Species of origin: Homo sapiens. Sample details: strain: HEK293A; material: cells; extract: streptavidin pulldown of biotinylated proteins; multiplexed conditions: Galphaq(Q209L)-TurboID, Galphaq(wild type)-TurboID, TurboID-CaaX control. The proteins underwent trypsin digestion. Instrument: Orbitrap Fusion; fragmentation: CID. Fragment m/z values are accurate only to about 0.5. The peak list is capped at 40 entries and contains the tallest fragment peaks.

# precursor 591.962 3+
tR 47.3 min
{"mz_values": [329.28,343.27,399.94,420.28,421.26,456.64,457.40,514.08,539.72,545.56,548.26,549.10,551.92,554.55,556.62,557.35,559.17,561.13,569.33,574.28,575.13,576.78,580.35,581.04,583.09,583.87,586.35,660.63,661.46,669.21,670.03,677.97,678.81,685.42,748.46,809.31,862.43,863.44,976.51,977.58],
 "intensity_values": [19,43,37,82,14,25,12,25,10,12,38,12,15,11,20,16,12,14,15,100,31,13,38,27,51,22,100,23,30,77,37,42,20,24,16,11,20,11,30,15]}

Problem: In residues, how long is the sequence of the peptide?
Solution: 13 residues long.

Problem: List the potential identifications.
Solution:
1) [+304.2071]-DQHLNNSSSSPQR (confidence 99%)

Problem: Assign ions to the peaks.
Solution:
343.27  b3++
399.94  b4++
420.28  b1+
421.26  b1+ M+1
514.08  b6++
545.56  y10++
548.26  b2+
549.10  b2+ M+1
557.35  b7++ or y5-NH3+
574.28  y5+
575.13  y5+ M+1
586.35  precursor-H2O+++
661.46  y6+
677.97  y12++
685.42  b3+
748.46  y7+
862.43  y8+
863.44  y8+ M+1
976.51  y9+
977.58  y9+ M+1

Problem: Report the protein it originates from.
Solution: Pericentriolar material 1 protein (PCM1, Q15154), residues 422 to 434.

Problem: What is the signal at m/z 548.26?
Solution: The ion at m/z 548.26 is b2+, corresponding to the first 2 residues (DQ), charge 1+.